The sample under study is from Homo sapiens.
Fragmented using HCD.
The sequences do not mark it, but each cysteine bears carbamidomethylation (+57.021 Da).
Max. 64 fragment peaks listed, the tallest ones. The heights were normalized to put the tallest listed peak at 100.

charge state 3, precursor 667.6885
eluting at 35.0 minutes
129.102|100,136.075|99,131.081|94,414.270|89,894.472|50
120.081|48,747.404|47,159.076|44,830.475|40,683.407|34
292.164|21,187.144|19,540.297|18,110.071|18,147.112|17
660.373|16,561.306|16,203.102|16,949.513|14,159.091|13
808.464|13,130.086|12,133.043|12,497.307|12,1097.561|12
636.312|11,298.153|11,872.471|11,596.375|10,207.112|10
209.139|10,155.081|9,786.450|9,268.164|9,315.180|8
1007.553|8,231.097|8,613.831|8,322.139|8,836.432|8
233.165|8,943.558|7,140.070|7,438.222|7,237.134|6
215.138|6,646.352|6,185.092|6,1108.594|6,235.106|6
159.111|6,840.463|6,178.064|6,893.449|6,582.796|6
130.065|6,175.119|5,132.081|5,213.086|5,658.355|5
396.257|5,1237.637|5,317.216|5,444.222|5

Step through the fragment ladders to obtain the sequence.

The precursor's neutral mass is 2000.044 Da, given m/z 667.6885 and charge 3+.

y ions read from the C-terminal end; the starting point is water plus a proton (19.018):
y1 147.112: +128.094 = K
y3 317.216: +170.104 = a gap that may be A + V, or G + L/I (this step gives no order)
y4 414.270: +97.054 = P
y5 561.306: +147.036 = M(+15.99)
y6 660.373: +99.067 = V
y7 747.404: +87.031 = S
y8 894.472: +147.068 = F
y9 1007.553: +113.081 = L/I
y10 1108.594: +101.041 = T
y11 1237.637: +129.043 = E
Remaining mass between the last y ion and MH+: 763.41 = a gap of unknown composition

Start at 1.007 (a proton) and follow the b series from the N-terminus:
b2 159.076: +158.069 = a gap that may be A + S, or G + T (this step gives no order)
b3 322.139: +163.063 = Y
b5 636.312: +314.173 = a gap that may be K + W (this step gives no order)
b7 893.449: +257.137 = a gap that may be E + K, or R + T (this step gives no order)

b 636.312 plus y 1237.637 differs from the neutral mass plus two protons by 128.11 = K

These singly charged ions give only part of the sequence: <gap 158.069>Y<gap 314.173>KETLFSVM[Oxidation]P<gap 170.104>K. I and L are not distinguished.

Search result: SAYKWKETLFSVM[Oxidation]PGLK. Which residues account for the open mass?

SA accounts for the 158.069 gap (calc. 158.069).
KW accounts for the 314.173 gap (calc. 314.174).
GL accounts for the 170.104 gap (calc. 170.106).
The peptide's calculated mass is 2000.044 Da.

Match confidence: 99%
Peak labels:
* 120.081 = immonium F
* 129.102 = y1-H2O
* 130.086 = y1-NH3
* 131.081 = a2
* 136.075 = immonium Y
* 147.112 = y1
* 155.081 = int PG
* 159.076 = b2
* 159.091 = immonium W
* 159.111 = y3²⁺
* 187.144 = int TL-CO
* 203.102 = int ET-CO
* 207.112 = int AY-CO
* 213.086 = int ET-H2O
* 215.138 = int TL
* 231.097 = int ET
* 235.106 = int AY
* 268.164 = int PGL
* 292.164 = int YK
* 315.180 = int KW
* 317.216 = y3
* 322.139 = b3
* 396.257 = y4-H2O
* 414.270 = y4
* 438.222 = b7-H2O²⁺
* 444.222 = int WKE
* 497.307 = y5-CH4SO
* 561.306 = y5
* 596.375 = y6-CH4SO
* 636.312 = b5
* 646.352 = precursor-CH4SO³⁺
* 660.373 = y6
* 683.407 = y7-CH4SO
* 747.404 = y7
* 808.464 = y14-CH4SO²⁺
* 830.475 = y8-CH4SO
* 840.463 = y14²⁺
* 893.449 = b7
* 894.472 = y8
* 943.558 = y9-CH4SO
* 1007.553 = y9
* 1108.594 = y10
* 1237.637 = y11